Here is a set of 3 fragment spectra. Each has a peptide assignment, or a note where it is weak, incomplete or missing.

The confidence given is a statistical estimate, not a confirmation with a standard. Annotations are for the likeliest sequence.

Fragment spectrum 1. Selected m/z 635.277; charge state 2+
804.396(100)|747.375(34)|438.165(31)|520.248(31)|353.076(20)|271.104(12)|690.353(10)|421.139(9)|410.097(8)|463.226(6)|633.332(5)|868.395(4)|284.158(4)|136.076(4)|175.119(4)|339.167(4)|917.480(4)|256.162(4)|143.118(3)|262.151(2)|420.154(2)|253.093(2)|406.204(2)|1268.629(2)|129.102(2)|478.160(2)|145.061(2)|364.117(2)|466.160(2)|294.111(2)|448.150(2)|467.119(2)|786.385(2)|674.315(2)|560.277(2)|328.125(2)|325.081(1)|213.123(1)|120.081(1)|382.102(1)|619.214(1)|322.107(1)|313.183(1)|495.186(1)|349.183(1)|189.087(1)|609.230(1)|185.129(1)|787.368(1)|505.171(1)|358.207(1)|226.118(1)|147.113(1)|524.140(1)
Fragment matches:
175.12,y1 +R
262.15,y2 +S
349.18,y3 +S
406.20,y4 +G
463.23,y5 +G
520.25,y6 +G
633.33,y7 +I
690.35,y8 +G
747.38,y9 +G
804.40,y10 +G
917.48,y11 +I
145.06,b2 +GS
353.08,b4 +C[+47.9847]G
466.16,b5 +I
786.39,y10-H2O
787.37,y10-NH3
448.15,b5-H2O
505.17,b6-H2O
619.21,b8-H2O
325.08,a4
438.17,a5
322.11,C[+47.9847]GI internal
Putative peptide: GSC[+47.9847]GIGGGIGGGSSR
Estimated confidence: 85%
Measured neutral mass: 1268.539 Da

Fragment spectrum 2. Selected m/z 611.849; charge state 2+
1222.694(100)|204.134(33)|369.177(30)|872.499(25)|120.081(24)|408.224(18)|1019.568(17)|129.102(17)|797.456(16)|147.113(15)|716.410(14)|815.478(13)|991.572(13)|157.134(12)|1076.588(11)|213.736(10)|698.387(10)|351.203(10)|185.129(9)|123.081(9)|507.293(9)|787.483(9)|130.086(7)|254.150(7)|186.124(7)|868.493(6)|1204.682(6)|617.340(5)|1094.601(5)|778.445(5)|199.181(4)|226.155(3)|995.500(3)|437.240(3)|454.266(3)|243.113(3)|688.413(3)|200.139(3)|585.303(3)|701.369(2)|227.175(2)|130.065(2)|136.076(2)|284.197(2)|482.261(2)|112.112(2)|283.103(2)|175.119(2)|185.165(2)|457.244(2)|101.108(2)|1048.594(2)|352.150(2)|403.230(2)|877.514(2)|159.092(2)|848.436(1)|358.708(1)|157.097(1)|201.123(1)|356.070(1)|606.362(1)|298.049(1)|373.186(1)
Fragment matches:
147.11,y1 +K
204.13,y2 +G
351.20,y3 +F
408.22,y4 +G
507.29,y5 +V
254.15,y5²⁺
606.36,y6 +V
778.45,y8 +TA
877.51,y9 +V
617.34,b5
716.41,b6 +V
358.71,b6²⁺
815.48,b7 +V
872.50,b8 +G
1019.57,b9 +F
1076.59,b10 +G
129.10,y1-H2O
130.09,y1-NH3
186.12,y2-H2O
688.41,a6
787.48,a7
991.57,a9
1048.59,a10
1222.69,precursor
157.10,VG internal
201.12,VT internal
101.11,K immonium
120.08,F immonium
Putative peptide: [+42.0106]-RFVTAVVGFGK
Estimated confidence: 70%
Measured neutral mass: 1221.683 Da

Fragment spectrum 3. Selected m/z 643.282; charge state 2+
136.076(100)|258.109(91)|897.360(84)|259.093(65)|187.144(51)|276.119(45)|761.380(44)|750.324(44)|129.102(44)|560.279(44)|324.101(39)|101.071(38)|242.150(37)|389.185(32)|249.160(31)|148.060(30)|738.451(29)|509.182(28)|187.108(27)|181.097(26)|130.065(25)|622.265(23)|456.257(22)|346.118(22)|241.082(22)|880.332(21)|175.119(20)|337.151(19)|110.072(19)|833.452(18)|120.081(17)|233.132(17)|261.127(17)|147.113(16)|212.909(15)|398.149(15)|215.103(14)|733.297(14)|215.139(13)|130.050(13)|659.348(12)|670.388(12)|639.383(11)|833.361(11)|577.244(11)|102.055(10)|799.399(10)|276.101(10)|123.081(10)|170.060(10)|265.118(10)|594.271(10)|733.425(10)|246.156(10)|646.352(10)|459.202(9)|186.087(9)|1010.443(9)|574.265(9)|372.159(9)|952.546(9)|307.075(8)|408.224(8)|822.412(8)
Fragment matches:
148.06,y1 +E
276.12,y2 +Q
324.10,b2 +YC[+57.0215]
509.18,b4 +GQ
622.27,b5 +L
750.32,b6 +Q
897.36,b7 +M[+15.9949]
1010.44,b8 +I
130.05,y1-H2O
258.11,y2-H2O
259.09,y2-NH3
733.30,b6-NH3
833.36,b7-CH4SO
880.33,b7-NH3
594.27,a5
346.12,C[+57.0215]GQ internal
389.19,LQM[+15.9949] internal
459.20,C[+57.0215]GQL internal
101.07,Q immonium
102.06,E immonium
136.08,Y immonium
Putative peptide: YC[+57.0215]GQLQM[+15.9949]IQE
Estimated confidence: 99%
Measured neutral mass: 1284.549 Da

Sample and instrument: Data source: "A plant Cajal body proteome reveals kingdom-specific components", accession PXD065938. This one is from Nicotiana benthamiana. Protein digestion was performed with trypsin. Processing: isotope clusters collapsed and converted to charge 1; other peaks left as measured.